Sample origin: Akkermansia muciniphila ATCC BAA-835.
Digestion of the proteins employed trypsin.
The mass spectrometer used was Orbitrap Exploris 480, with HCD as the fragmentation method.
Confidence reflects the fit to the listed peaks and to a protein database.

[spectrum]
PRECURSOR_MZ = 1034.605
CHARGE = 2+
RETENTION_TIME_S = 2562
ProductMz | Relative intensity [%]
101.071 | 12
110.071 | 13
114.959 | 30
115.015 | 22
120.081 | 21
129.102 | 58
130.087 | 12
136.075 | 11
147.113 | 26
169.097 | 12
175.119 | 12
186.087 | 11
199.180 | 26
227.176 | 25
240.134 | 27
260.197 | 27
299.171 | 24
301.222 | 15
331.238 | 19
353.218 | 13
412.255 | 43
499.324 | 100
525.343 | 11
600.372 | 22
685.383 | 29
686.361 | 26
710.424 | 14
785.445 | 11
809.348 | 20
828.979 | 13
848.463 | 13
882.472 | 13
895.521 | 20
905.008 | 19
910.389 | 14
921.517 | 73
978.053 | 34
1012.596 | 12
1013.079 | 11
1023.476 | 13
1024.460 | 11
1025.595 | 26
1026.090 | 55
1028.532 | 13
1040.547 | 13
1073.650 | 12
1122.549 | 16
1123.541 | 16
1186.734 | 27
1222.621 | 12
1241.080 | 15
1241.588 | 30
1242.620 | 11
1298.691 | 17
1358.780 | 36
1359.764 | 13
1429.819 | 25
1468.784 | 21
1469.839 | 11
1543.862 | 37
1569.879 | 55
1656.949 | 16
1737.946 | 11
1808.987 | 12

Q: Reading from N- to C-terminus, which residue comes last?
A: Lysine, K.

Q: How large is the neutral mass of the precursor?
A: The neutral mass is 2067.195 Da, from (m/z − 1.00728) × 2.

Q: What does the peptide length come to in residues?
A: Number of residues: 20.

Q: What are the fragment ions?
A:
147.113	y1+ +K
260.197	y2+ +L
331.238	y3+ +A
499.324	y5+ +PA
600.372	y6+ +T
1073.650	y10+
1186.734	y11+ +L
1358.780	y13+ +GD
1429.819	y14+ +A
1543.862	y15+ +N
1656.949	y16+ +L
828.979	y16++
921.517	y18++ +GQ
978.053	y19++ +L
227.176	b2+ +IL
412.255	b4+ +GQ
525.343	b5+ +L
710.424	b7+ +NA
882.472	b9+ +GD
1569.879	b15+
785.445	b15++
1808.987	b18+ +PAA
905.008	b18++
129.102	y1-H2O+
130.087	y1-NH3+
199.180	a2+
1025.595	parent-H2O++
1026.090	parent-NH3++
169.097	PA internal
186.087	GQ internal
240.134	PAA internal
299.171	LGQ internal
353.218	PAAL internal
101.071	imm(Q)
120.081	imm(F)

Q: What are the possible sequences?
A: ILGQLNAGDLFRGLTPAALK
Probability correct: 99%
Other contenders: none found

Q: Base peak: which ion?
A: You are looking at y5+ at m/z 499.324, which corresponds to the last 5 residues (PAALK), charge 1+.